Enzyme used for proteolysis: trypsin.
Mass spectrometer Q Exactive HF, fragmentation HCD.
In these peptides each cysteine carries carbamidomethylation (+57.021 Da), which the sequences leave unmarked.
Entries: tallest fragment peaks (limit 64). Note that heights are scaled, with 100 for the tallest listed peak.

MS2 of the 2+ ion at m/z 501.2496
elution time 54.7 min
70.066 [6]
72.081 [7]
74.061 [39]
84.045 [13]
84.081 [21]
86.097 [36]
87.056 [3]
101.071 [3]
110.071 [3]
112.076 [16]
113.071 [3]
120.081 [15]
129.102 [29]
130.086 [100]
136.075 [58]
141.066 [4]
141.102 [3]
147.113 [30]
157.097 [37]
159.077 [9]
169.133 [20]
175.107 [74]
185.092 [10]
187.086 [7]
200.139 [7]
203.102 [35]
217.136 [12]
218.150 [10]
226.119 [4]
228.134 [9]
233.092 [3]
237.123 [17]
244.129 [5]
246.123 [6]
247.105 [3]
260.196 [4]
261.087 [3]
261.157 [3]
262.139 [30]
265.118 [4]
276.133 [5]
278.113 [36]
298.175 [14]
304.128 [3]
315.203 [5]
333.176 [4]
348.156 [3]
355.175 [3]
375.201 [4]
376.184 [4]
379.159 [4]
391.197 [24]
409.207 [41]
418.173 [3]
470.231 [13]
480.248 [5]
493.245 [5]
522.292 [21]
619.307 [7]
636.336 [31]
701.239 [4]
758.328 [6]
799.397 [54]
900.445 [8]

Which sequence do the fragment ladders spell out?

Precursor m/z = 501.2496, charge = 2+, neutral mass = 1000.485 Da.

The y-ion series, read from the C-terminus, with a start of 19.018 (water plus a proton):
y1 147.113: +128.095 = K
y2 262.139: +115.026 = D
y3 409.207: +147.068 = F
y4 522.292: +113.085 = L/I
y5 636.336: +114.044 = N
y6 799.397: +163.061 = Y
y7 900.445: +101.048 = T
MH+ minus the last y ion: 101.05 = T

The match is TTYNLFDK (calculated mass 1000.487 Da). These steps cannot tell L from I.

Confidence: confident
Identified fragments: y1-NH3 (130.086) | a2 (175.107) | Y immonium (136.075) | y6 (799.397) | y3 (409.207) | a1 (74.061) | int(YN) (278.113) | L/I immonium (86.097) | b2 (203.102) | y5 (636.336) | y1 (147.113) | y2 (262.139) | y1-H2O (129.102) | y3-H2O (391.197) | y4 (522.292) | K-NH3 immonium (84.081) | int(TY-CO) (237.123) | F immonium (120.081) | b2-H2O (185.092) | int(NL) (228.134) | y7 (900.445) | int(NL-CO) (200.139) | y5-NH3 (619.307) | y2-H2O (244.129) | int(TYN) (379.159) | int(TY) (265.118) | int(NLF) (375.201) | int(LFD) (376.184) | b3-H2O (348.156) | N immonium (87.056) | int(TY-H2O) (247.105) | int(LF) (261.157)